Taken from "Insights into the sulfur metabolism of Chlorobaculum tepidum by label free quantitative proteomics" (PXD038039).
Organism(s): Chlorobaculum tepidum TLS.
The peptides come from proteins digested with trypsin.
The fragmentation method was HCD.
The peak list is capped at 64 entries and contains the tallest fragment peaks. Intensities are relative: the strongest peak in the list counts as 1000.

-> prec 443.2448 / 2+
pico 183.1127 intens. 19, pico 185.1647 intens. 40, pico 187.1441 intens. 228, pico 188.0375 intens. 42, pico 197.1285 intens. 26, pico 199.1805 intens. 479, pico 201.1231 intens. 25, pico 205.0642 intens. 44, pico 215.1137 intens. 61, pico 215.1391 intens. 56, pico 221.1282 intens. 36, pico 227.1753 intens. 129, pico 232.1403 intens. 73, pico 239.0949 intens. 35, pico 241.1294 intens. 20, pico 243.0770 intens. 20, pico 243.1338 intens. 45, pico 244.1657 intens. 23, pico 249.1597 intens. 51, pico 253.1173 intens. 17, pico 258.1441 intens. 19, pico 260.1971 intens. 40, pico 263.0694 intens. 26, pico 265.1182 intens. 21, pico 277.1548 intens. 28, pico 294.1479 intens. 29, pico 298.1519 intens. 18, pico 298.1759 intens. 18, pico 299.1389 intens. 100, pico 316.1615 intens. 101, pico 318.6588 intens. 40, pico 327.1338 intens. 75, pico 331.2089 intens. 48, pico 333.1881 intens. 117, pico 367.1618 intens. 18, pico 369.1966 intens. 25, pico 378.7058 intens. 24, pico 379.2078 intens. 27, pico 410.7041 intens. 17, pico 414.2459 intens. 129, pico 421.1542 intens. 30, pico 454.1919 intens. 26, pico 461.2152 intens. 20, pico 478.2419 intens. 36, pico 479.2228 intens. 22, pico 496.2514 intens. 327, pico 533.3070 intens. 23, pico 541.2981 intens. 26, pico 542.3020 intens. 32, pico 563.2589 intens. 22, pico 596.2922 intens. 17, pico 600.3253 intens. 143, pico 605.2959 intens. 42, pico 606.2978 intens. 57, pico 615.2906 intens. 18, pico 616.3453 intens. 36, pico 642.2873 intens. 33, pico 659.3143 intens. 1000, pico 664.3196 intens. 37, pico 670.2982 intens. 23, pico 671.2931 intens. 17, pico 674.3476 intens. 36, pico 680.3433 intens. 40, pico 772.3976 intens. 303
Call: ILYYTGR
Conf.: very strong
PTMs: none
Elemental formula: C42H64N10O11
Bond coverage: 5 of 6
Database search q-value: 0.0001
From protein: Elongation factor G (fusA-1, Q8KAG9)
Protein positions: 30-36
Species: Chlorobaculum tepidum
Precursor neutral mass: 884.475 Da
Residues the ladder does not order: G6-R7
Peak annotations:
a2+	199.1805
y2-NH3+	215.1137
b2+	227.1753
y2+	232.1403
LY-CO internal	249.1597
YT internal	265.1182
LY internal	277.1548
YY-CO internal	299.1389
y3-NH3+	316.1615
YY internal	327.1338
y3+	333.1881
y4-H2O+	478.2419
y4-NH3+	479.2228
y4+	496.2514
y5-NH3+	642.2873
y5+	659.3143
y6+	772.3976